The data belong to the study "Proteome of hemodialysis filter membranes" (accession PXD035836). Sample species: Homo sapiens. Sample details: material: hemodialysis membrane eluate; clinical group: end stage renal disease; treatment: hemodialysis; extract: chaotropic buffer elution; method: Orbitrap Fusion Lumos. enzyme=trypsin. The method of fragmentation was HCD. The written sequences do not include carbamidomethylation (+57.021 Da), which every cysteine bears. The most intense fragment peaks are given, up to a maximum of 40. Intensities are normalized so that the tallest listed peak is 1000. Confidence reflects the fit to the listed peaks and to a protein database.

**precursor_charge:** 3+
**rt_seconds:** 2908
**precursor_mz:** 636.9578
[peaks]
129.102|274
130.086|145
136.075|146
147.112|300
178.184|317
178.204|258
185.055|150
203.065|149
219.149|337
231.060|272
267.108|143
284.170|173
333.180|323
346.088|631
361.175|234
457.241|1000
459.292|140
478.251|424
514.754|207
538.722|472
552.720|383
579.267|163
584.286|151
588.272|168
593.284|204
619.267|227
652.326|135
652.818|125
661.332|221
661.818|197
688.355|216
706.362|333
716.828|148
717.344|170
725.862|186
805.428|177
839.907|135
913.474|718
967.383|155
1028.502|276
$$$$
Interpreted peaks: 346.088 [b(3)], 478.251 [y(4)], 552.720 [b(10)²⁺], 706.362 [y(6)], 147.112 [y(1)], 129.102 [y(1)-H2O], 231.060 [b(2)], 661.332 [y(12)²⁺], 688.355 [y(6)-H2O], 593.284 [y(5)], 725.862 [y(13)²⁺], 805.428 [y(7)], 284.170 [y(2)], 717.344 [y(13)-NH3²⁺], 967.383 [b(9)], 584.286 [y(11)-NH3²⁺], 203.065 [a(2)], 130.086 [y(1)-NH3], 267.108 [EH internal], 652.326 [y(12)-H2O²⁺], 839.907 [y(15)²⁺], 652.818 [y(12)-NH3²⁺]
Proposed peptide: DDDLEHQGGHVLDHGHK
Match confidence: 99%
Modifications: none
Elemental formula: C79H117N27O29
Calculated monoisotopic mass: 1907.8511 Da
Error: +0.3 ppm
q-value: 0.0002
From protein: Kininogen-1 (KNG1, P01042)
Termini: one end was not made by the enzyme
Residues whose order the peaks leave open: H6-G9, H14-G15